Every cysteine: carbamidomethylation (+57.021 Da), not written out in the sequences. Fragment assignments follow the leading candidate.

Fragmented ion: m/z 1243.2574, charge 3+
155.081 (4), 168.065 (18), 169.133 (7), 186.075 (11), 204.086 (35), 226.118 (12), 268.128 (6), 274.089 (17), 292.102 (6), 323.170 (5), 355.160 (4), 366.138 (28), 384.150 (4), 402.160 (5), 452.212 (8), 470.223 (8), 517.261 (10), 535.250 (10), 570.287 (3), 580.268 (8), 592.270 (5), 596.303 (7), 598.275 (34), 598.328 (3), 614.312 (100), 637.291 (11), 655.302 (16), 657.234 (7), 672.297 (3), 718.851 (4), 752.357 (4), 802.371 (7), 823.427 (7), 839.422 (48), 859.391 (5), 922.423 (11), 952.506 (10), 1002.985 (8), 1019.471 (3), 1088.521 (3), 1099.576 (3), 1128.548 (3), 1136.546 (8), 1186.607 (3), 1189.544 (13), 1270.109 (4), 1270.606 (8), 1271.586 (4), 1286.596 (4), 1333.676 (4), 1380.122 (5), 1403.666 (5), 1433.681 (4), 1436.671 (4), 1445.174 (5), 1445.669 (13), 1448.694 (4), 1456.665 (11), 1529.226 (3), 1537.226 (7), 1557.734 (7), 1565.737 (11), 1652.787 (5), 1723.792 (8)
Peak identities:
823.427: y7
1537.226: y30++
1565.737: y31++ +G
402.160: b5
598.275: b7 +PV
655.302: b8 +G
752.357: b9 +P
384.150: b5-H2O
580.268: b7-H2O
637.291: b8-H2O
570.287: a7
Ranked matches:
1. TGDAGPVGPPGPPGPPGPPGPPSAGFDFS[Phospho]FLPQPPQEK (toss-up)

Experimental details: Digestion was done with trypsin. Fragmentation | HCD.